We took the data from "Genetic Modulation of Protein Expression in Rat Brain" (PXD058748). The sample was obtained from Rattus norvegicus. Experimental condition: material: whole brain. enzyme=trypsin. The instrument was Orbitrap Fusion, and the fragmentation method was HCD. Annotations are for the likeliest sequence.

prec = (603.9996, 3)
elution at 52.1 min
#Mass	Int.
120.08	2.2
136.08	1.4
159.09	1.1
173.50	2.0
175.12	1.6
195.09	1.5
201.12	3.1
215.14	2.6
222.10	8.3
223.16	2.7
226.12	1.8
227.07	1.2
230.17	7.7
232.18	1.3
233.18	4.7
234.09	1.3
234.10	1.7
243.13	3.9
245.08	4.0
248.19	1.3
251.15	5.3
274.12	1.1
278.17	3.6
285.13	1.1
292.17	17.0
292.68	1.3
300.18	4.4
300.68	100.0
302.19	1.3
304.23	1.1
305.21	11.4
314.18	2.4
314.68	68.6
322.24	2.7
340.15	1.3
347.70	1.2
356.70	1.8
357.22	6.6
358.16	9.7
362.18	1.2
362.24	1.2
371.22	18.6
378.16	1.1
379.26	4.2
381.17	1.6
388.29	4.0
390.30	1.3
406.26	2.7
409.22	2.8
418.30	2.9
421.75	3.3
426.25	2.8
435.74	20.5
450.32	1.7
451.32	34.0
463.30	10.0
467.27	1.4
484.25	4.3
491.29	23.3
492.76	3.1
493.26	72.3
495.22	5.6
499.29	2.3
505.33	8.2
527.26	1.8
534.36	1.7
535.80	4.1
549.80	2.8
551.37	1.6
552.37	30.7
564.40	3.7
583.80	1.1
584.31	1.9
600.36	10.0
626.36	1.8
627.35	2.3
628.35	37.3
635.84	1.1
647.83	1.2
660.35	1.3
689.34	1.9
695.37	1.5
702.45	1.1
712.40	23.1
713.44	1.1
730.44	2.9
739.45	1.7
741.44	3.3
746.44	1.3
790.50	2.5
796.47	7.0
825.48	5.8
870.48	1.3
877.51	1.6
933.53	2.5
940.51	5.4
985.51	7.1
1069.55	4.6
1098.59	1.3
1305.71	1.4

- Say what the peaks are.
  451.32 y1
552.37 y2
712.40 y3
356.70 y3^2
825.48 y4
940.51 y5
1069.55 y6
660.35 y8^2
491.29 b1
628.35 b2
314.68 b2^2
741.44 b3
371.22 b3^2
870.48 b4
435.74 b4^2
985.51 b5
493.26 b5^2
1098.59 b6
549.80 b6^2
534.36 y2-18
695.37 y3-17
347.70 y3-18^2
484.25 b5-18^2
463.30 a1
600.36 a2
713.44 a3
215.14 internal-LE-28
223.16 internal-HL-28
227.07 internal-ED-18
243.13 internal-LE
245.08 internal-ED
251.15 internal-HL
274.12 internal-LC(+57.02)
340.15 internal-LED-18
358.16 internal-LED
495.22 internal-HLED
159.09 immonium W
305.21 intact tag

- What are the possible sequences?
    (+304.21)-WHLEDLC(+57.02)TK(+304.21) (confident)

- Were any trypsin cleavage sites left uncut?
  Zero missed sites.